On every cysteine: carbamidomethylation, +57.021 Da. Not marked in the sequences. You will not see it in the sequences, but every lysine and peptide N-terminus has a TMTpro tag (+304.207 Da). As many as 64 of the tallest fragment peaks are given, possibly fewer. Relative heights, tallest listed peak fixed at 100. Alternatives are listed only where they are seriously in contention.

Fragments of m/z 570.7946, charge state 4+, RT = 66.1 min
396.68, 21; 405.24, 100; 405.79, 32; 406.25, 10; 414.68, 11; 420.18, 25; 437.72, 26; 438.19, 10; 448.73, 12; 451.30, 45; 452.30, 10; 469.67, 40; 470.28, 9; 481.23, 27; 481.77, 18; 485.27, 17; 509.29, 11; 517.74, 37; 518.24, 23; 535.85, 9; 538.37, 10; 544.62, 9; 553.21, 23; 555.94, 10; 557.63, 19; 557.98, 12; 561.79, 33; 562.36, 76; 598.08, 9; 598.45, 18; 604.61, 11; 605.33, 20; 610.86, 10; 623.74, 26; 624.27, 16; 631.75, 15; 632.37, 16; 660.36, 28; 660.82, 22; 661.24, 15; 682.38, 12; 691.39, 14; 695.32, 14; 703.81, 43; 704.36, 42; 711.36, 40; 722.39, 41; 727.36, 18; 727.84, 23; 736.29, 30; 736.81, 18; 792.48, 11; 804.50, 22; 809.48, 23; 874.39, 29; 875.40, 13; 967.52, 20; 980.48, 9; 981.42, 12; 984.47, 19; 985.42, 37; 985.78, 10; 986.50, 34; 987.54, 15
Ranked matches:
1) FSDGYSGNNPQPNFK: 0.99
PTMs: only the fixed ones
Elemental formula: C90[13C]14H152N22[15N]4O31
Precursor error: +1.1 ppm
Share of listed intensity explained: 28%
Bonds covered: 8 of 14
Protein match: Cytochrome (KY5_7053c, A0A291QK38)
Protein positions: 440-454
Taxon: Streptomyces formicae
Observed mass: 2279.149 Da
Residues the ladder does not order: F1-G4, P10-Q11, P12-N13
Fragment matches:
405.24: y4++
451.30: y1
598.45: y2
623.74: b9++
631.75: y8++
660.36: y9++
703.81: y10++
711.36: b4
736.29: b11++
809.48: y4
874.39: b5
875.40: b5 13C

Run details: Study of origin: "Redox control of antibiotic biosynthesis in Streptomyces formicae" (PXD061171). The sample derives from Streptomyces formicae. Experimental condition: material: whole-cell biomass; medium: SFM agar; time: 5 days growth. Protease for the digest: trypsin. Run on Orbitrap Eclipse, fragmented with CID. Low-resolution MS/MS; allow 0.5 m/z on fragment masses.